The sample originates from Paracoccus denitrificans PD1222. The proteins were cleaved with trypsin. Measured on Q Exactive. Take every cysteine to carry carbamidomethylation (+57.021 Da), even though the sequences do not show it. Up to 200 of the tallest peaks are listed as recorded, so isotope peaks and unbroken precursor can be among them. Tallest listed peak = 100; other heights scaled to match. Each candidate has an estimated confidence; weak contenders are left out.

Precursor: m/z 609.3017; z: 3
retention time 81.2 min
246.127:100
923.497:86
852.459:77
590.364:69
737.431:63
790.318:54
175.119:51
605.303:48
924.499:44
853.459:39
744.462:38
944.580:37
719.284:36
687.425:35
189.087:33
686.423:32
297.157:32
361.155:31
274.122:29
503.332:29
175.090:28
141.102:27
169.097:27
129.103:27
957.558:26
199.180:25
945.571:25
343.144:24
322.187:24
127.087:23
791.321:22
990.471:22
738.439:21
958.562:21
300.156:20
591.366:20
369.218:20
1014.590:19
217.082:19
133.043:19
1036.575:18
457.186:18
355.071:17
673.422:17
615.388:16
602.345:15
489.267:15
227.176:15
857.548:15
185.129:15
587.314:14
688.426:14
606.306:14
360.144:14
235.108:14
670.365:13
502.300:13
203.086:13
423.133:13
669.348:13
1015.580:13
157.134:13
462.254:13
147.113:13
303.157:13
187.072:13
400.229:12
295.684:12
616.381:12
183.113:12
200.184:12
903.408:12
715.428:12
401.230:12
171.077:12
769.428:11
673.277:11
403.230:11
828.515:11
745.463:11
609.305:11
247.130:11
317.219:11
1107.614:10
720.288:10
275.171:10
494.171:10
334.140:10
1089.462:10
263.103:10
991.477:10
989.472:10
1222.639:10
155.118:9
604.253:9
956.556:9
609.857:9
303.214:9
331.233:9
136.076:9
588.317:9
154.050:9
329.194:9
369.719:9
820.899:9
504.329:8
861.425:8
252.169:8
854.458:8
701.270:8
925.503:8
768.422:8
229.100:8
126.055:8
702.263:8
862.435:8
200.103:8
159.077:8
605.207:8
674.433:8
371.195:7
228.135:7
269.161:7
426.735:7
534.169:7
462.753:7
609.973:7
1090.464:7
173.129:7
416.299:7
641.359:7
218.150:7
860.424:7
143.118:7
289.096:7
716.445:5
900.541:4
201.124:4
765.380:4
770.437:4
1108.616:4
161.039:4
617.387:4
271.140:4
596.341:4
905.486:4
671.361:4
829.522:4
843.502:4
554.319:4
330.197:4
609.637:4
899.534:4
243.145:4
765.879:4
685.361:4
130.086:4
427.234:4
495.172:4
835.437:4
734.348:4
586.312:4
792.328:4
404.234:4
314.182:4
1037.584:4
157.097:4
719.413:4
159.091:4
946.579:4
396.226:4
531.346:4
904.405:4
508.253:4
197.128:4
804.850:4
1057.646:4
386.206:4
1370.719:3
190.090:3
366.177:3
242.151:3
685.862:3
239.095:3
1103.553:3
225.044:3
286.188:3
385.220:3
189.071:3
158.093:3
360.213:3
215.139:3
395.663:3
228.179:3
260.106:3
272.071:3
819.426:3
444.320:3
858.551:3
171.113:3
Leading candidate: PAQCFDALADFSSLKR
ID confidence: 0.99
Modified residues: only the fixed ones; Explained intensity: 42%; Bonds covered: 14 of 15; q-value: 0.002; Source protein: 3-isopropylmalate dehydrogenase (leuB, A1AZ60); Location: 108-123; Taxon: Paracoccus denitrificans
Peaks accounted for:
y8 923.497
y7 852.459
y5 590.364
y6 737.431
b7 790.318
y1 175.119
y8 13C 924.499
y7 13C 853.459
b6 719.284
b3 297.157
y4 503.332
a2 141.102
b2 169.097
b7 13C 791.321
y6 13C 738.439
DAL internal 300.156
y5 13C 591.366
y6^2 369.218
C(cam) immonium 133.043
y9 1036.575
b4 457.186
CFD internal 423.133
y8^2 462.254
y5^2 295.684
b8 903.408
precursor^3 609.305
y10 1107.614
b6 13C 720.288
CFDA internal 494.171
FDA internal 334.140
b10 1089.462
y11 1222.639
b5 604.253
y2 303.214
y6^2 13C 369.719
y14-17^2 820.899
y4^2 252.169
y7 13C2 854.458
b6-18 701.270
y8 13C2 925.503
b6-17 702.263
DALA internal 371.195
a3 269.161
y7^2 426.735
y8^2 13C 462.753
precursor^3 13C2 609.973
b10 13C 1090.464
y3 416.299
y13^2 765.380
y10 13C 1108.616
y8-18 905.486
y10^2 554.319
precursor^3 13C 609.637
y13^2 13C 765.879
y12^2 685.361
y7^2 13C 427.234
CFDA internal 13C 495.172
y7-17 835.437
b7 13C2 792.328
y9 13C 1037.584
y6-18 719.413
b8 13C 904.405
y12^2 13C 685.862
y2-17 286.188
y1-17 158.093
y6-18^2 360.213